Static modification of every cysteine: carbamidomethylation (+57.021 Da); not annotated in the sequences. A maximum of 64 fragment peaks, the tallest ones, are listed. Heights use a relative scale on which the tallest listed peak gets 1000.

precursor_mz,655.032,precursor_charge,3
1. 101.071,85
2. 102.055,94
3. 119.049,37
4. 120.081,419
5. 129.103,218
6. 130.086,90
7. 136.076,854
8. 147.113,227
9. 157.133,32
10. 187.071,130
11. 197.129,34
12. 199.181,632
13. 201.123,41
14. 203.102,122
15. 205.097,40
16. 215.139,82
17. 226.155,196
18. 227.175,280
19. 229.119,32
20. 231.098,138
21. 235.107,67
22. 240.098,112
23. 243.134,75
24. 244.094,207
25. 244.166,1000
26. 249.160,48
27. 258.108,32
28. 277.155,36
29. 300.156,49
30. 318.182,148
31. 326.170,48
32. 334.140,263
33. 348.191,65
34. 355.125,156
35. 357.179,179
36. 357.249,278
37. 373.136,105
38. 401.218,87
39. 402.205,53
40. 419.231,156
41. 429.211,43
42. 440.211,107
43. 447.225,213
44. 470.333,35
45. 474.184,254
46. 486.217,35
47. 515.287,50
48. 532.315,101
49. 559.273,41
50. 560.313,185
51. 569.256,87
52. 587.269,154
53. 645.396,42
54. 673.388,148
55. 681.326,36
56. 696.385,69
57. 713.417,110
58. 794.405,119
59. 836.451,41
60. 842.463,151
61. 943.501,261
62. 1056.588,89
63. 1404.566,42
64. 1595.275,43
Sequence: LLEGFIYALTEQDILPK
Estimated probability: 99%
Share of listed intensity explained: 88% | Bond coverage: 12 of 16 | Observed mass: 1962.074 Da
Explained peaks:
mz,ion
101.071,Q immonium
102.055,E immonium
120.081,F immonium
129.103,y1-H2O
130.086,y1-NH3
136.076,Y immonium
147.113,y1
187.071,EG internal
197.129,LT-H2O internal
199.181,a2
201.123,DI-CO internal
203.102,TE-CO internal
205.097,GF internal
215.139,LT internal
226.155,y2-H2O
227.175,b2
229.119,DI internal
231.098,TE internal
235.107,YA internal
240.098,EQ-H2O internal
243.134,LE internal
244.094,QD internal
244.166,y2
249.160,IY-CO internal
258.108,EQ internal
277.155,IY internal
300.156,LEG internal
318.182,GFI internal
334.140,EGF internal
348.191,IYA internal
355.125,EQD-H2O internal
357.179,QDI internal
357.249,y3
373.136,EQD internal
447.225,LEGF internal
470.333,y4
474.184,TEQD internal
486.217,EQDI internal
532.315,a5
560.313,b5
645.396,a6
673.388,b6
696.385,y6-NH3
713.417,y6
836.451,b7
842.463,y7
943.501,y8
1056.588,y9

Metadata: Recorded for this sample: organism: Treponema pedis; material: cell pellet. Digestion enzyme: trypsin. What were the spectra measured on? Q Exactive.